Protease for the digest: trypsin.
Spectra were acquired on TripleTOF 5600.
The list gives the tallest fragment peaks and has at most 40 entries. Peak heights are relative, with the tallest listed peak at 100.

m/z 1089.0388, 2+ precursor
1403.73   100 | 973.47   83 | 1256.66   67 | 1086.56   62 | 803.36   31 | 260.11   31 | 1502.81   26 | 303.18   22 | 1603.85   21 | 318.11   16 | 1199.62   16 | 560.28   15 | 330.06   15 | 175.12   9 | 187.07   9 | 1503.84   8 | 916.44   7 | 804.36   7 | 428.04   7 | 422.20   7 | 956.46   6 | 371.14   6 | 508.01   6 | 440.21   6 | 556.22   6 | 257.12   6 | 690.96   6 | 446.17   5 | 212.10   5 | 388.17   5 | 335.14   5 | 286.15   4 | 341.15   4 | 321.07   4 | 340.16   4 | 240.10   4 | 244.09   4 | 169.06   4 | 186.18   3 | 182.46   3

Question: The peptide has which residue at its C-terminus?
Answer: Arginine, i.e. R.

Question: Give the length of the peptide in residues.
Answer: It has 19 residues.

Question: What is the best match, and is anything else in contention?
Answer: GEMQQTVFGILGINEQEQR 0.99

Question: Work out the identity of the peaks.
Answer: 169.06 -> b2-H2O; 175.12 -> y1; 187.07 -> b2; 244.09 -> internal-NE; 257.12 -> internal-QQ; 260.11 -> internal-MQ; 286.15 -> y2-NH3; 303.18 -> y2; 318.11 -> b3; 388.17 -> internal-MQQ; 446.17 -> b4; 556.22 -> b5-H2O; 560.28 -> y4; 803.36 -> y6; 973.47 -> y8; 1086.56 -> y9; 1256.66 -> y11; 1403.73 -> y12; 1502.81 -> y13; 1603.85 -> y14

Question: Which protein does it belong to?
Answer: Aspartate--tRNA ligase (aspS, A6TB35), residues 493 to 511.